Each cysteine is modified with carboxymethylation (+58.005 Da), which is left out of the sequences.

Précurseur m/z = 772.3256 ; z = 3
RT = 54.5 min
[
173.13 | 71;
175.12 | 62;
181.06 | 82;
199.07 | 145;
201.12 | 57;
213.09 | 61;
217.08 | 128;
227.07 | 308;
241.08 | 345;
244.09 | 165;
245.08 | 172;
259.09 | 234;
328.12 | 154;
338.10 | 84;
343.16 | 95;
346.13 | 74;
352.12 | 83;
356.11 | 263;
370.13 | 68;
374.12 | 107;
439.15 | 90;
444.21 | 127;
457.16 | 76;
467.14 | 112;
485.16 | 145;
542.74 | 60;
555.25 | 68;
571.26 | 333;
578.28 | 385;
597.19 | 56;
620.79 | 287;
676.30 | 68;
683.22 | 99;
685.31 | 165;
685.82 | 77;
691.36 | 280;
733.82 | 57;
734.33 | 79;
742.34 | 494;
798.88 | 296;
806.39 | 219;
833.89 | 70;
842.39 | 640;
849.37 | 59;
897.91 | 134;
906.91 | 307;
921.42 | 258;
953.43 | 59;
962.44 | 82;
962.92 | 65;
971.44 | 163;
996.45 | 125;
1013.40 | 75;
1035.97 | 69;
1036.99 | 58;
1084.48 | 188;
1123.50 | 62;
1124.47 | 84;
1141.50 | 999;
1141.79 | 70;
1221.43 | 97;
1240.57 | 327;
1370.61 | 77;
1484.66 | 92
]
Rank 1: EDEEESLNEVGYDDIGGCRK
Confidence: 0.99
Monoisotopic mass: 2313.9543 Da
Precursor error: +0.3 ppm
Matched intensity: 81%
Source protein: Transitional endoplasmic reticulum ATPase (Vcp, Q01853)
Organism: Mus musculus
Annotation: 173.13 = int SL-CO, 201.12 = int SL, 217.08 = a2, 227.07 = b2-H2O, 241.08 = int EE-H2O, 244.09 = int NE, 245.08 = b2, 259.09 = int EE, 343.16 = int NEV, 346.13 = a3, 356.11 = b3-H2O, 374.12 = b3, 444.21 = int ESLN, 485.16 = b4-H2O, 542.74 = y9++, 571.26 = y10++, 578.28 = y5, 620.79 = y11++, 676.30 = y12-H2O++, 685.31 = y12++, 691.36 = y6, 733.82 = y13-NH3++, 734.33 = y13-NH3++ isotope, 742.34 = y13++, 798.88 = y14++, 806.39 = y7, 833.89 = y15-NH3++, 842.39 = y15++, 897.91 = y16-H2O++, 906.91 = y16++, 921.42 = y8, 962.44 = y17-H2O++, 962.92 = y17-NH3++, 971.44 = y17++, 1035.97 = y18++, 1084.48 = y9, 1123.50 = y10-H2O, 1124.47 = y10-NH3, 1141.50 = y10, 1240.57 = y11

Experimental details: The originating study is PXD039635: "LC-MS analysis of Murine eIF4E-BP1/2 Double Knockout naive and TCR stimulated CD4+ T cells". Sample: Mus musculus. Sorted naive CD4+ T cells lysed in RIPA, run into a stacking gel band, reduced, alkylated, trypsin digested; nanoLC (C18, 3 h gradient) on Orbitrap Fusion, HCD. Recorded for this sample: material: CD4+ T cells. The peptides come from proteins digested with trypsin. MS/MS acquired on Orbitrap Fusion.